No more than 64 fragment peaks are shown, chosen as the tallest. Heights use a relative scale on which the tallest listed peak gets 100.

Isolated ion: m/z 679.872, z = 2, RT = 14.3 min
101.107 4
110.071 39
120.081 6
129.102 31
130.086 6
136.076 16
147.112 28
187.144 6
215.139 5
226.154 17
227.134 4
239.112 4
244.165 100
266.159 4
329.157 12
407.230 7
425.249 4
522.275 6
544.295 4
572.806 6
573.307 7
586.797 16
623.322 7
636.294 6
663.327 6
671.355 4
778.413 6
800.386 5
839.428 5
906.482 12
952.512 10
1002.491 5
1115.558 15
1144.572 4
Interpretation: LTTHKEELYPK 99%
Modified residues: none; Explained intensity: 83%; Cleavages seen: 9 of 10; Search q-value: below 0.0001; From protein: Protein misato homolog 1 (MSTO1, Q9BUK6); Species: Homo sapiens; Observed mass: 1357.729 Da; Order taken from the database: none
Assigned peaks:
101.107,K immonium
110.071,H immonium
129.102,y(1)-H2O
130.086,y(1)-NH3
136.076,Y immonium
147.112,y(1)
187.144,a(2)
215.139,b(2)
226.154,y(2)-H2O
239.112,int. TH
244.165,y(2)
266.159,int. HK
407.230,y(3)
522.275,y(8)²⁺
572.806,y(9)²⁺
573.307,y(9)²⁺ isotope
623.322,y(10)²⁺
671.355,p-NH3²⁺
778.413,y(6)
839.428,b(7)
906.482,y(7)
952.512,b(8)
1115.558,b(9)

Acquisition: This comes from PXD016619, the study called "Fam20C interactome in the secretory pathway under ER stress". The sample is from Homo sapiens. Conditions of this sample: strain: HepG2; material: cells; genotype: FLAG-tagged Fam20C overexpression; extract: anti-FLAG immunoprecipitation, in-gel digest. The peptides come from proteins digested with trypsin. Fragmentation was carried out by HCD, with Q Exactive as the instrument.